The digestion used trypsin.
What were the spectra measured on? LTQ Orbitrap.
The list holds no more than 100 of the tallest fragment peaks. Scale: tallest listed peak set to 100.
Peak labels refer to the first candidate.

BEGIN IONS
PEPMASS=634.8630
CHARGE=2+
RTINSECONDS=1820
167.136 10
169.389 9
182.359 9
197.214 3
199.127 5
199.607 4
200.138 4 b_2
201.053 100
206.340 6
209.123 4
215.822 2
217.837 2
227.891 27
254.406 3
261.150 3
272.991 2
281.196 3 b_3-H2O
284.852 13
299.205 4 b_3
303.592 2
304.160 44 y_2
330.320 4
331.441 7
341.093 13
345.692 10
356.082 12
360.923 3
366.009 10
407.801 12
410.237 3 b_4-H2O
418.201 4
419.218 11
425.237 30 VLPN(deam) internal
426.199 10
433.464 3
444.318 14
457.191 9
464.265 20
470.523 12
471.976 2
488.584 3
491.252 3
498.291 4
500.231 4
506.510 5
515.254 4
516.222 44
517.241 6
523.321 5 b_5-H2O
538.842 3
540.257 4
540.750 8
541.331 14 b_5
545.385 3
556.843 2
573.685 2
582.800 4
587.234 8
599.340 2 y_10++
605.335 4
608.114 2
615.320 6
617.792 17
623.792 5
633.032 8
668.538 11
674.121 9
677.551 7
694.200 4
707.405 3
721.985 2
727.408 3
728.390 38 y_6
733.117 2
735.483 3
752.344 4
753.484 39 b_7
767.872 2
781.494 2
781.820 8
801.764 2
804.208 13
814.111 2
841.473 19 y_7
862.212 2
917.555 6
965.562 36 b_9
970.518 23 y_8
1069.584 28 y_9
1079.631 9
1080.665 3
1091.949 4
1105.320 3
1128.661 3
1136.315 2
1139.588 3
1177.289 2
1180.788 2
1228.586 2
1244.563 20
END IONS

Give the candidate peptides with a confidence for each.
AKVEIVLPN(deam)ER (confidence 99%)